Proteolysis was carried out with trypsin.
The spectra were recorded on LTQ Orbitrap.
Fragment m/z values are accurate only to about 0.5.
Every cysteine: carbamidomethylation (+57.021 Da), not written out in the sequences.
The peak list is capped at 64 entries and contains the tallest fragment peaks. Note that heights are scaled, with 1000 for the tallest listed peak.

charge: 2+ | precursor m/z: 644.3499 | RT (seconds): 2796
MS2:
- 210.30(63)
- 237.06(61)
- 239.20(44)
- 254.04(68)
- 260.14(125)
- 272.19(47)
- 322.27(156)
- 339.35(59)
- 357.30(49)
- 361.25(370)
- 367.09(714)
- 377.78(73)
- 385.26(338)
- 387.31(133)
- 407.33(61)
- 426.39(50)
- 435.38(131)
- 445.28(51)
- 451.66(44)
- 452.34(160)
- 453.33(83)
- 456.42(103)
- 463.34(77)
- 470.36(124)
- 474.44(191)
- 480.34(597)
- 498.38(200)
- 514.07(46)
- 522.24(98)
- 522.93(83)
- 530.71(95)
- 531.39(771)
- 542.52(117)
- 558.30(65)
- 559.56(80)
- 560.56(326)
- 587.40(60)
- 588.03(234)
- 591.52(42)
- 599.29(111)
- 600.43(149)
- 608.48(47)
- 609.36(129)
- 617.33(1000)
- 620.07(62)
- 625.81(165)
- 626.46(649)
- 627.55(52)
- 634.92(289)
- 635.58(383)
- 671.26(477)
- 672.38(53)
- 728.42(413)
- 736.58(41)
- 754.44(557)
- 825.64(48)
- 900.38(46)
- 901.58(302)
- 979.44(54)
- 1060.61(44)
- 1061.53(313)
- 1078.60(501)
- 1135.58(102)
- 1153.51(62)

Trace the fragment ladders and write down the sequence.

Precursor neutral mass is 1286.685 Da (m/z 644.3499, charge state 2+).

With water plus a proton (19.018) as the starting point, the y ladder from the C-terminus reads:
y? 210.30: +191.28 = an unassigned stretch
y? 463.34: +253.04 = a gap that fits P + R (order open)
y? 560.56: +97.22 = P
y? 617.33: +56.77 = G
y? 754.44: +137.11 = H
y? 901.58: +147.14 = F
y? 1061.53: +159.95 = C(+57.02)
What is left from the last y ion to MH+: 226.16 = a gap that fits E + P, or L/I + L/I (order open)

b series, N-terminal end first, starting from the mass of a proton (1.007):
b? 387.31: +386.30 = an unassigned stretch
b? 671.26: +283.95 = a gap that fits F + H, or H + M(+15.99), or K/Q + R (order open)
b? 728.42: +57.16 = G
b? 979.44: +251.02 = a gap that fits H + N (order open)
b? 1078.60: +99.16 = V
b? 1135.58: +56.98 = G
Spacing between the final b ion and MH+ minus water: 134.10 = an unassigned stretch

Given the precursor mass, the b ion at 979.44 and the y ion at 463.34 break bonds that are 154.08 apart: a gap that fits G + P (order open)

Result: <gap 226.16>CFHGP<gap 154.08>VG<gap 134.10>, incomplete where a mass is shown.

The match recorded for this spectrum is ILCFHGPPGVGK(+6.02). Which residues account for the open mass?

226.16 Da is IL, whose residues add up to 226.168.
154.08 Da is PG, whose residues add up to 154.074.
134.10 Da is K(+6.02), whose residues add up to 134.115.
Calculated mass 1286.690 Da; observed 1286.685 Da.

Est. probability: 99%
Ion assignments: 210.30 y2 | 463.34 y5 | 560.56 y6 | 617.33 y7 | 754.44 y8 | 377.78 y8^2 | 901.58 y9 | 1061.53 y10 | 531.39 y10^2 | 588.03 y11^2 | 387.31 b3 | 671.26 b5 | 728.42 b6 | 979.44 b9 | 1078.60 b10 | 1135.58 b11 | 445.28 y5-H2O | 600.43 y7-NH3 | 1060.61 b10-H2O | 635.58 precursor-H2O^2 | 672.38 b5 M+1